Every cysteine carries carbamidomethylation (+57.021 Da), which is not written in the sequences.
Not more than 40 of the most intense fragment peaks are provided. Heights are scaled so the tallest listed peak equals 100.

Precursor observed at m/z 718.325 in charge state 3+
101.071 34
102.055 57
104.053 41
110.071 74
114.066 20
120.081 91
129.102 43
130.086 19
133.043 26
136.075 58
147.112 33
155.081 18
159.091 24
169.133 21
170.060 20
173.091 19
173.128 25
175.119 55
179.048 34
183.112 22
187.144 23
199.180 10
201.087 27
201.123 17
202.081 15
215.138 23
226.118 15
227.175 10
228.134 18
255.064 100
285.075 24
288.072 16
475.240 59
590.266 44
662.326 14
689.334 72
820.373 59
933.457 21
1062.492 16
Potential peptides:
  LNFNSEGEAEELMVDNWR 0.90
Modified residues: none | Theoretical neutral mass: 2151.9531 Da | Matched intensity: 42% | From protein: Carbonic anhydrase 2 (Ca2, P27139) | Position in protein: 228-245 | Taxon: Rattus norvegicus | Residues the ladder does not order: L1-N2, F3-E10, N16-W17
Assigned peaks: 175.119 [y1], 475.240 [y3], 590.266 [y4], 689.334 [y5], 820.373 [y6], 933.457 [y7], 1062.492 [y8], 228.134 [b2], 102.055 [Imm-E], 104.053 [Imm-M], 120.081 [Imm-F], 159.091 [Imm-W]

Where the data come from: Organism of origin: Rattus norvegicus. Protease for the digest: trypsin.